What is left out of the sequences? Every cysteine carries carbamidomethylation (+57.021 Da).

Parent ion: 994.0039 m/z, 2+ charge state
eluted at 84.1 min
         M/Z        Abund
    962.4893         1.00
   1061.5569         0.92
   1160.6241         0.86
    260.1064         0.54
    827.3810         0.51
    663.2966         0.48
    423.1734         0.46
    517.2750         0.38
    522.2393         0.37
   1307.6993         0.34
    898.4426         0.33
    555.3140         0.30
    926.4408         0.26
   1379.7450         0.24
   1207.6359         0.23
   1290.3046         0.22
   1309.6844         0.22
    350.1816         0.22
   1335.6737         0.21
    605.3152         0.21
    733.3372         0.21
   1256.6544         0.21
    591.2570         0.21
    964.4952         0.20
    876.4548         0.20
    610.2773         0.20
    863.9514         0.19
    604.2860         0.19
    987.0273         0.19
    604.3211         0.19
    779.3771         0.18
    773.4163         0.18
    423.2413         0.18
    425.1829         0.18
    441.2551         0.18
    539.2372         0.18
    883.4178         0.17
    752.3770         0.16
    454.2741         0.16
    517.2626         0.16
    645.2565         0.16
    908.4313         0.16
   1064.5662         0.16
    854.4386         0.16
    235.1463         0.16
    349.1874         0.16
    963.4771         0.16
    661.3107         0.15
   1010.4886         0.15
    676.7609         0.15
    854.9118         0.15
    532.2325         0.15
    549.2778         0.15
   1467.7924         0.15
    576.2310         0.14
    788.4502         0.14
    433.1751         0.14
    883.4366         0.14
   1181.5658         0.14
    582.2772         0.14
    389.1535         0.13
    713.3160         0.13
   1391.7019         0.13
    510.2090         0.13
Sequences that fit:
1) M[+15.9949]QYVAAFVVSSIASNIDR, 90%
PTMs: oxidation on M1; Backbone bonds with an ion: 5 of 17; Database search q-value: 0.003; Protein: Oxysterol-binding protein (EDS130_LOCUS358, A0A813MCK7); Neutral mass: 1985.993 Da; Order not shown by the fragments: M1-A6, S10-S14, N15-R18
Fragment annotation: y9 962.49, y10 1061.56, y11 1160.62, b7 827.38, y4 517.28, y12 1307.70, a8 898.44, b8 926.44, b5-H2O 591.26, b8-H2O 908.43, b11-H2O 1181.57

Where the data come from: The sample comes from Adineta vaga. The peptides result from digestion with trypsin. Data were collected on timsTOF Pro.